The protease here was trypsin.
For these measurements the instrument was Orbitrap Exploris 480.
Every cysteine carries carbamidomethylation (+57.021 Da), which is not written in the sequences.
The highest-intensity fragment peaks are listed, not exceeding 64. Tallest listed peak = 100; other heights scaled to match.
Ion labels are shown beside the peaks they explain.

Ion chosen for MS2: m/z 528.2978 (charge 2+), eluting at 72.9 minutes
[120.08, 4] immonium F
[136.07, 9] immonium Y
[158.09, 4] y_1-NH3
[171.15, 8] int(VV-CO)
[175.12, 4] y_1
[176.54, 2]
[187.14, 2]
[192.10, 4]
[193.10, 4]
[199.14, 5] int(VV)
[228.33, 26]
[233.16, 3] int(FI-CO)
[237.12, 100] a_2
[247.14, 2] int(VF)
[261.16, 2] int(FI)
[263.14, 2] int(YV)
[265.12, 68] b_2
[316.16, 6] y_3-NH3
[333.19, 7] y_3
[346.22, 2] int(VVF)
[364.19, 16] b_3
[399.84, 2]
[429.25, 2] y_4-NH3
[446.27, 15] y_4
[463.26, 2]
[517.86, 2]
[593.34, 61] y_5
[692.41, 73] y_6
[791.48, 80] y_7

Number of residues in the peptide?
9 amino acid residues.

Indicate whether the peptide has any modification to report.
The answer is no.

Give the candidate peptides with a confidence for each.
TYVVFITGR, high, 99%

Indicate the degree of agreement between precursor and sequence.
The mass error is -0.1 ppm, as the calculated m/z is 528.2978.

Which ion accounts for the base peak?
The peak at m/z 237.12 is a_2: the first 2 residues (TY), charge 1+, minus CO.